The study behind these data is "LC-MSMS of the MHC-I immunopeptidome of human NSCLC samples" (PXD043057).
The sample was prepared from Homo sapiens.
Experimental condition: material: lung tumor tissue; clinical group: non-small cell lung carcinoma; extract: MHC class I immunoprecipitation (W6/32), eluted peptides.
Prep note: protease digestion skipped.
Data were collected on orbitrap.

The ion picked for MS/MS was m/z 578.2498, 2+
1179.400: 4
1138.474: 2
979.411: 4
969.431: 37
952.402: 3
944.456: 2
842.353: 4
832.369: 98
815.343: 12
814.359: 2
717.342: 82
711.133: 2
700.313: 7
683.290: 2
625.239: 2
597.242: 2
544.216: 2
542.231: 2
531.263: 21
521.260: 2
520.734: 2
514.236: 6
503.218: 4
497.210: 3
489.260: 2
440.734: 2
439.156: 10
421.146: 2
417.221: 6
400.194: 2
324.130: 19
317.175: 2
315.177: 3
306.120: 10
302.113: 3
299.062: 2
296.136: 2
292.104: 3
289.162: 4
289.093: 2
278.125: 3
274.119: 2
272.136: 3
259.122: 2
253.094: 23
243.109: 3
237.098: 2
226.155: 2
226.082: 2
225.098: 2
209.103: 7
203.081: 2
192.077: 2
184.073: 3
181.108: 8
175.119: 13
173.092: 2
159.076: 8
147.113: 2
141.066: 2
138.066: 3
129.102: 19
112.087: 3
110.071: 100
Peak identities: 110.07 is imm. H | 832.37 is y6 | 717.34 is y5 | 969.43 is y7 | 253.09 is int(HD) | 531.26 is y4 | 324.13 is b3 | 175.12 is y1 | 815.34 is y6-NH3 | 306.12 is b3-H2O | 439.16 is b4 | 159.08 is a2 | 181.11 is int(AH-CO) | 700.31 is y5-NH3 | 209.10 is int(AH) | 514.24 is y4-NH3 | 417.22 is y3 | 289.16 is y2 | 272.14 is y2-NH3 | 302.11 is int(DW) | 243.11 is int(NQ) | 952.40 is y7-NH3 | 112.09 is imm. R-NH3 | 274.12 is int(DW-CO) | 400.19 is y3-NH3 | 296.14 is a3 | 814.36 is y6-H2O | 225.10 is int(HD-CO) | 520.73 is y8++ | 597.24 is a5 | 625.24 is b5 | 544.22 is int(DWNQ) | 421.15 is b4-H2O
Peptide candidates:
#1 DAHDWNQNR, 99%
Organism: Homo sapiens; Measured neutral mass: 1154.485 Da